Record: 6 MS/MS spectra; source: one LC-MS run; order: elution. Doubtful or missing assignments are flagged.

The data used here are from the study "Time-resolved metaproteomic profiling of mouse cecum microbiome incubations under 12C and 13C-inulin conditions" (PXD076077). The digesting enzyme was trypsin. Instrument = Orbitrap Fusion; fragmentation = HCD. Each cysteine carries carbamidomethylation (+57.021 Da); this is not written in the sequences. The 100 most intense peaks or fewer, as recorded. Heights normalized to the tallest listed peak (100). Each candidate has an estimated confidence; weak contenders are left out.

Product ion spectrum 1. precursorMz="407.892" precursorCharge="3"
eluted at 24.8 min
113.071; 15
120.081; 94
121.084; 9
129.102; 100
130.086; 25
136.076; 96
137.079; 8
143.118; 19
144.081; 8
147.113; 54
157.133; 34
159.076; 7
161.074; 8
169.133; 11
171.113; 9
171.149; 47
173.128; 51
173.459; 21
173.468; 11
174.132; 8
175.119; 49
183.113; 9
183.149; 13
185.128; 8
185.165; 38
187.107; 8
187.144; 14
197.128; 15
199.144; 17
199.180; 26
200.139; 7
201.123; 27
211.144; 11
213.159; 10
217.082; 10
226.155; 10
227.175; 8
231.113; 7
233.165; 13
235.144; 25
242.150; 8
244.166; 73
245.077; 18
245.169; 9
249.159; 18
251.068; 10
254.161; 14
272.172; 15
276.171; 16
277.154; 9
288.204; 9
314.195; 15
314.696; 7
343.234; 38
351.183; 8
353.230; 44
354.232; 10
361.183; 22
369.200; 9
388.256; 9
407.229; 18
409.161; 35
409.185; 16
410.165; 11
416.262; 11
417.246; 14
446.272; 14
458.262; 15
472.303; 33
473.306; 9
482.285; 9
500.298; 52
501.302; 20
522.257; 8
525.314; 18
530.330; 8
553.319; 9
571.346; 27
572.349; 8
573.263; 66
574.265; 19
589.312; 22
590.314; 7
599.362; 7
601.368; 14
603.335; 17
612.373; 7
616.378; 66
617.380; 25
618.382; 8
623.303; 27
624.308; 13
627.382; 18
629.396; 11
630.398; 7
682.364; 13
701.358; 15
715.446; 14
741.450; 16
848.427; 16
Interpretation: RPVFVTDYPK, strong, 95%
Intensity explained: 35%
Annotated peaks: imm. F 120.081 | imm. F isotope 121.084 | y1-H2O 129.102 | y1-NH3 130.086 | imm. Y 136.076 | imm. Y isotope 137.079 | y1 147.113 | y2-H2O 226.155 | y2 244.166 | y2 isotope 245.169 | b2 254.161 | b3 353.230 | b3 isotope 354.232 | a4 472.303 | a4 isotope 473.306 | b4-H2O 482.285 | b4 500.298 | b4 isotope 501.302 | y4 522.257 | b5 599.362 | y5 623.303 | y5 isotope 624.308

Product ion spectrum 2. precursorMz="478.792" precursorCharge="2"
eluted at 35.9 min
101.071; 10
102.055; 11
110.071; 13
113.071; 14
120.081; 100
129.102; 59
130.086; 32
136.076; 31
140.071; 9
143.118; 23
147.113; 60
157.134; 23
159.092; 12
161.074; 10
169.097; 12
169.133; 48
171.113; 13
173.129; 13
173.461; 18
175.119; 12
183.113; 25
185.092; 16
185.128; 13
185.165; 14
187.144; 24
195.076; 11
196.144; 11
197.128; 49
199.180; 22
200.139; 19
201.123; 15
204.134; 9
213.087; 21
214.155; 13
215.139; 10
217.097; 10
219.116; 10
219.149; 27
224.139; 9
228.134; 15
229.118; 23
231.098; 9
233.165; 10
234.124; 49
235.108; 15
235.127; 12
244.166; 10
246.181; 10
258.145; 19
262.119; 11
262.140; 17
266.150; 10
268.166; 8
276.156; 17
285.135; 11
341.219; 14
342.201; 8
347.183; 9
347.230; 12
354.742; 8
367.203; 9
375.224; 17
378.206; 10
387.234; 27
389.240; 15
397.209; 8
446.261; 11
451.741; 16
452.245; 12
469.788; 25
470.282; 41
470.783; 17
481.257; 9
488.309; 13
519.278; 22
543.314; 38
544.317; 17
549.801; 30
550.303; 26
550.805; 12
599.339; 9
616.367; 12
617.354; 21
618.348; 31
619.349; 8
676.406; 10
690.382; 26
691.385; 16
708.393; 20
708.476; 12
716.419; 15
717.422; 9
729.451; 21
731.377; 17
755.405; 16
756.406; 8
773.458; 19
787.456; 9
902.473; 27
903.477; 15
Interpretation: no confident match

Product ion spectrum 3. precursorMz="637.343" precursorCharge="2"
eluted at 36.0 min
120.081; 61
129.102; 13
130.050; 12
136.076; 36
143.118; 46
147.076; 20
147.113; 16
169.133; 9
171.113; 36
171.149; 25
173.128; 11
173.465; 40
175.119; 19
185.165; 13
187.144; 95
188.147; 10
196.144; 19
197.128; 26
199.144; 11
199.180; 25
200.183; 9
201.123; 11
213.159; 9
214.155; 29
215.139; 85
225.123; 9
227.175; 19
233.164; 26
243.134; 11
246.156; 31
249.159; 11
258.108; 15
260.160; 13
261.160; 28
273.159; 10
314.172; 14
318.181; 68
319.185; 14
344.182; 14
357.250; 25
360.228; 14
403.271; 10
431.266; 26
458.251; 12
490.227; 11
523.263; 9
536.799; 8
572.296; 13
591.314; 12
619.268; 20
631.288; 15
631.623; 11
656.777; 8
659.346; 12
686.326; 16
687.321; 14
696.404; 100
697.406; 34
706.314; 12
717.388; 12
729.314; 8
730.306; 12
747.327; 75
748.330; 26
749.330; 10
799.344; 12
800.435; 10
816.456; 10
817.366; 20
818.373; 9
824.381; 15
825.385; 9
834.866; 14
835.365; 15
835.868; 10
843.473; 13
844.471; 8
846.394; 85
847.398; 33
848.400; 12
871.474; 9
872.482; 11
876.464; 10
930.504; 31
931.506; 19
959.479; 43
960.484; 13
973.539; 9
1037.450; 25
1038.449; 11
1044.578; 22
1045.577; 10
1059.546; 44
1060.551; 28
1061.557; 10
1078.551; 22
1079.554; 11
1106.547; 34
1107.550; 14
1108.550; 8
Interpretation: TLESFPGGQPLK, strong, 95%
Intensity explained: 29%
Annotated peaks: imm. F 120.081 | y1-H2O 129.102 | y1 147.113 | a2 187.144 | a2 isotope 188.147 | b2-H2O 197.128 | b2 215.139 | b3 344.182 | y3 357.250 | y7 696.404 | y7 isotope 697.406 | y8 843.473 | y8 isotope 844.471 | y9 930.504 | y9 isotope 931.506 | y10 1059.546 | y10 isotope 1060.551 | y10 2nd isotope 1061.557

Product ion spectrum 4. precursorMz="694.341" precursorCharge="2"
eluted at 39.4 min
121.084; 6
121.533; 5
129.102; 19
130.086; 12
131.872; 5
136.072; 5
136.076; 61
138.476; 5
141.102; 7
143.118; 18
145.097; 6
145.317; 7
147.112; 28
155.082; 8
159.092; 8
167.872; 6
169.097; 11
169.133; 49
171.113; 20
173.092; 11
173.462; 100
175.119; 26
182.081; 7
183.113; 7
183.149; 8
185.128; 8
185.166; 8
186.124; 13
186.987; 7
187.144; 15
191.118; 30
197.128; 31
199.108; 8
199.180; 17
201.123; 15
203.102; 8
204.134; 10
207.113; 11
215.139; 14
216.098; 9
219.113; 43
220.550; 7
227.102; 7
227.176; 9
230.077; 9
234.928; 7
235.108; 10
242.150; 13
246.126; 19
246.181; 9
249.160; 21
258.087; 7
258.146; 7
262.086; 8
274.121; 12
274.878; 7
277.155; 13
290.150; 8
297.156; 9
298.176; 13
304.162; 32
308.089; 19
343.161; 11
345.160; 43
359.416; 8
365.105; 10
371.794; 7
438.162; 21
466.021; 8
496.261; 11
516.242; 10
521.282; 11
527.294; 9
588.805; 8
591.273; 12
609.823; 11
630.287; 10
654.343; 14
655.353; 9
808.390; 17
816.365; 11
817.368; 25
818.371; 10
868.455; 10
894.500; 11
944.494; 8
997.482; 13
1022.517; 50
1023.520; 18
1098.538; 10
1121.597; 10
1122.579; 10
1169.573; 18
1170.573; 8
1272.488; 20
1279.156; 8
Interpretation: FAATEDVFTTTGK, strong, 90%
Intensity explained: 17%
Annotated peaks: y1-H2O 129.102 | y1-NH3 130.086 | y1 147.112 | y2-H2O 186.124 | a2 191.118 | y2 204.134 | b2 219.113 | b3 290.150 | y6 654.343 | y8 868.455 | y9 997.482 | y10 1098.538 | y11 1169.573 | y11 isotope 1170.573

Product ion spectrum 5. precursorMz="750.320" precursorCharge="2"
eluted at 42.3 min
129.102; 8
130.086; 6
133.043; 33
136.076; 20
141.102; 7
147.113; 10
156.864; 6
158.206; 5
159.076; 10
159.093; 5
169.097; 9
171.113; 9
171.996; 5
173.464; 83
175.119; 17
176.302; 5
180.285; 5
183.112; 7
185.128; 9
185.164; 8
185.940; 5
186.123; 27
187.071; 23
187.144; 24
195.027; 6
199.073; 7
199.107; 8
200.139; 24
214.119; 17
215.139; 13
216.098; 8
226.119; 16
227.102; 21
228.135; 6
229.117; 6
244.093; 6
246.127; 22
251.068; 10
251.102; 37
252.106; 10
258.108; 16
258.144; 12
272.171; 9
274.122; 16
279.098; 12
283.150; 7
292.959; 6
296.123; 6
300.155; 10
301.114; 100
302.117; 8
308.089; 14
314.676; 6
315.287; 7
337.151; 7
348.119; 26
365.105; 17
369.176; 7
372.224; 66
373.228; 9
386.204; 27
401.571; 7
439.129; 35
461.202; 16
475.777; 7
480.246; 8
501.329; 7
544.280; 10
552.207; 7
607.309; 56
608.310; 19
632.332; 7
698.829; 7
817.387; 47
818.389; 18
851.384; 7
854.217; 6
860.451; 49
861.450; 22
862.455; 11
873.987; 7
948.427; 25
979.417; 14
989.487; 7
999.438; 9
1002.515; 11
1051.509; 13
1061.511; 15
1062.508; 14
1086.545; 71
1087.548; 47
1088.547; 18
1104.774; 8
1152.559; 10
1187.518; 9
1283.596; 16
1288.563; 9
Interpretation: DYCLMGCVEPQK, strong, 90%
Intensity explained: 24%
Annotated peaks: y1-H2O 129.102 | y1-NH3 130.086 | imm. C(cam) 133.043 | imm. Y 136.076 | y1 147.113 | a2 251.102 | a2 isotope 252.106 | y2-NH3 258.144 | b2 279.098 | y3 372.224 | y3 isotope 373.228 | b3 439.129 | b4 552.207 | y7 817.387 | y7 isotope 818.389 | y8 948.427 | y9 1061.511 | y9 isotope 1062.508

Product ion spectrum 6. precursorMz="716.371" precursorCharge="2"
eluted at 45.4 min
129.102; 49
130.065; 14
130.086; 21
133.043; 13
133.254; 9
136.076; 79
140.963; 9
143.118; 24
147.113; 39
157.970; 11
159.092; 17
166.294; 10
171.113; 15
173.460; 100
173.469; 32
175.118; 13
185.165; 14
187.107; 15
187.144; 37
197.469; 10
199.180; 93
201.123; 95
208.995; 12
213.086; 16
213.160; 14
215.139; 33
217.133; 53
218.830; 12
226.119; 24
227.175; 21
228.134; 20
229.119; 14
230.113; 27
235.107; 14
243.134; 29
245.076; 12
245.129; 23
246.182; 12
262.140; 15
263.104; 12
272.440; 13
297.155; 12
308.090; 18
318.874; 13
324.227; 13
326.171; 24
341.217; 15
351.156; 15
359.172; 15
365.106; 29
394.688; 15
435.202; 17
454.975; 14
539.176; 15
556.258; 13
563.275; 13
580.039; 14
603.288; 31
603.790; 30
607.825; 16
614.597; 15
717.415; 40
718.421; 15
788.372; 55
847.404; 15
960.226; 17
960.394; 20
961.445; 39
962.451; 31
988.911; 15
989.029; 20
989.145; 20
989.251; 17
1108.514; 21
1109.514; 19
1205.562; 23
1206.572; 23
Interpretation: no reliable match